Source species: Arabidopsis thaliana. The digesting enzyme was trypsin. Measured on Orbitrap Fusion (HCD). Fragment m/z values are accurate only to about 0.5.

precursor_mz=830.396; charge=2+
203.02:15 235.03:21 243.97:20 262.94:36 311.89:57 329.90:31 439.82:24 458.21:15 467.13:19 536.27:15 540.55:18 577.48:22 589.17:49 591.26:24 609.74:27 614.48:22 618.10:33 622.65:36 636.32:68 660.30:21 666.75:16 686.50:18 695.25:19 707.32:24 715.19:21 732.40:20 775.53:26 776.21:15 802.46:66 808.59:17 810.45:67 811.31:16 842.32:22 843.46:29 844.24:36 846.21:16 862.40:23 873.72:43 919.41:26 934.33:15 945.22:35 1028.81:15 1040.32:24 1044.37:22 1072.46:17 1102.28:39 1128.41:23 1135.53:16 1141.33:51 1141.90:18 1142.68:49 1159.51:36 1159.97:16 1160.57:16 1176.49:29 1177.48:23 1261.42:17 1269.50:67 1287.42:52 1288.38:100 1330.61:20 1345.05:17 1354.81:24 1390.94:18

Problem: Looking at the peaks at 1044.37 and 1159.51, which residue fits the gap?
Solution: A difference of 115.14 is observed; it matches aspartate (D), residue mass 115.03.

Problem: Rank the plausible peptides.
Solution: ESIDLHDSFDQIGLA - very strong

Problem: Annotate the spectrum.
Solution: b7 at 810.45, b11-H2O at 1269.50, b11 at 1287.42, b10-H2O at 1141.33, y10 at 1102.28, b10 at 1159.51, b3 at 329.90, b9 at 1044.37, y12 at 1330.61, b6 at 695.25, b7 M+1 at 811.31, y2 at 203.02

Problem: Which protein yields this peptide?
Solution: Clathrin heavy chain 1 (CHC1, Q0WNJ6), residues 1496 to 1510 (not unique: other genes encoding it, 3).

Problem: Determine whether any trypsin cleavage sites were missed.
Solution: Zero.

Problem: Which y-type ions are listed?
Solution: y2, y10 and y12.

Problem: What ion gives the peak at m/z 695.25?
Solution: m/z 695.25: b6, the first 6 residues (ESIDLH), charge 1+.